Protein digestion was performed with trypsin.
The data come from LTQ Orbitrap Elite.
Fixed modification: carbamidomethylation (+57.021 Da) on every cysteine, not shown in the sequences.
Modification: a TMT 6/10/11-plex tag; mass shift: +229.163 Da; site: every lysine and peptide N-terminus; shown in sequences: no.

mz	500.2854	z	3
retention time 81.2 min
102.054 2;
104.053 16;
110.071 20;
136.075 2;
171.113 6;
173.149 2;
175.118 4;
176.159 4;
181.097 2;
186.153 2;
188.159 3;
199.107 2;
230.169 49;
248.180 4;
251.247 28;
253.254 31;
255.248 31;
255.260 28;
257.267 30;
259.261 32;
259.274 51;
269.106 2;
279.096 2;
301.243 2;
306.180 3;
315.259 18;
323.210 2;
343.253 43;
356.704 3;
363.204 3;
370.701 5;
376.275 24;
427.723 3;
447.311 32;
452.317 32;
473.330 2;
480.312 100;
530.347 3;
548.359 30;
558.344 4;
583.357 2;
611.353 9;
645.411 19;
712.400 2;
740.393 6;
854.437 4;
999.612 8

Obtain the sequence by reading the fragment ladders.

Precursor m/z = 500.2854, charge = 3+, neutral mass = 1497.834 Da.

y series from the C-terminal end, starting value H2O + H+ (19.018):
y1 376.275: +357.257 = K(+229.16)
y2 447.311: +71.036 = A
y3 548.359: +101.048 = T
y4 645.411: +97.052 = P
From: last y ion; to: whole peptide (MH+); difference: 853.43 = an unread stretch

The b series is read from the N-terminus and starts from a proton (1.007):
b1 343.253: +342.246 = L/I with the terminal +229.16
b2 480.312: +137.059 = H
b3 611.353: +131.041 = M
b4 740.393: +129.040 = E
b5 854.437: +114.044 = N

The matching sequence is IHMENPTAK, which has a calculated mass of 1497.838 Da. These steps cannot tell L from I.

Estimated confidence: secure
Fragment assignments:
102.054	imm(E)
104.053	imm(M)
110.071	imm(H)
171.113	int(PT-CO)
181.097	int(PT-H2O)
199.107	int(PT)
230.169	tag ion
269.106	int(HM)
306.180	b(3)++
315.259	a(1)
323.210	y(4)++
343.253	b(1)
370.701	b(4)++
376.275	y(1)
427.723	b(5)++
447.311	y(2)
452.317	a(2)
480.312	b(2)
530.347	y(3)-H2O
548.359	y(3)
583.357	a(3)
611.353	b(3)
645.411	y(4)
712.400	a(4)
740.393	b(4)
854.437	b(5)